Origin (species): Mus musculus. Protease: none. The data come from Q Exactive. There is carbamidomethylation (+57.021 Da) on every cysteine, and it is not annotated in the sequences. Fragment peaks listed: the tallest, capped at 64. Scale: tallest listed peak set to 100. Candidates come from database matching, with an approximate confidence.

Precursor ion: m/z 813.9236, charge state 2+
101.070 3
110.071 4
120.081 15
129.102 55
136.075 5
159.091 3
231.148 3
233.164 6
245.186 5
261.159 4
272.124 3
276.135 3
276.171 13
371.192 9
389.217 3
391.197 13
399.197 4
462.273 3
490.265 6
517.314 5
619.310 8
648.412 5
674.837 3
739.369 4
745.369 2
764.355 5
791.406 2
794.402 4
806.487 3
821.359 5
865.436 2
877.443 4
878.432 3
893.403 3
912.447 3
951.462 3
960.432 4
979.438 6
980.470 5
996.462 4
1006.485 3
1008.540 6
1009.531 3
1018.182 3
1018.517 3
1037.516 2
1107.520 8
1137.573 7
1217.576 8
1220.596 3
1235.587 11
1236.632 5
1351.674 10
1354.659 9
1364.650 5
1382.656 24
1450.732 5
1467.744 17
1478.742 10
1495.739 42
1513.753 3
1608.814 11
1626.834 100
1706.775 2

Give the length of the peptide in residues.
It contains 14 residues.

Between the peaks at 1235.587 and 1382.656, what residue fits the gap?
That is a gap of 147.069, so it matches phenylalanine (F) (residue mass 147.068).

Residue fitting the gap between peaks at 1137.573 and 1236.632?
The gap amounts to 99.059; the matching residue is valine (V) at residue mass 99.068.

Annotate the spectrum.
245.19 = y2, 648.41 = y5, 806.49 = y7, 1008.54 = y9, 1137.57 = y10, 1236.63 = y11, 1351.67 = y12, 276.17 = b2, 391.20 = b3, 490.27 = b4, 619.31 = b5, 821.36 = b7, 979.44 = b9, 1107.52 = b10, 1235.59 = b11, 1382.66 = b12, 1495.74 = b13, 1217.58 = b11-18, 1364.65 = b12-18, 739.37 = b13-18^2, 462.27 = a4, 1354.66 = a12, 1467.74 = a13, 1626.83 = parent, 233.16 = int. FL-28, 261.16 = int. FL, 276.14 = int. QF, 389.22 = int. QFL, 517.31 = int. KQFL, 101.07 = imm(Q), 120.08 = imm(F)

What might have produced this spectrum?
FKDVESDSAKQFLL (0.99)

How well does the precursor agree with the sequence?
Theoretical m/z = 813.9223, thus error = +1.6 ppm.

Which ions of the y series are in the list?
y2, y5, y7, y9, y10, y11 and y12.

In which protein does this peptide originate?
Protein disulfide-isomerase (P4hb, P09103), residues 163 to 176.

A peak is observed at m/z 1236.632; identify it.
m/z 1236.632: y11, the last 11 residues (VESDSAKQFLL), charge 1+.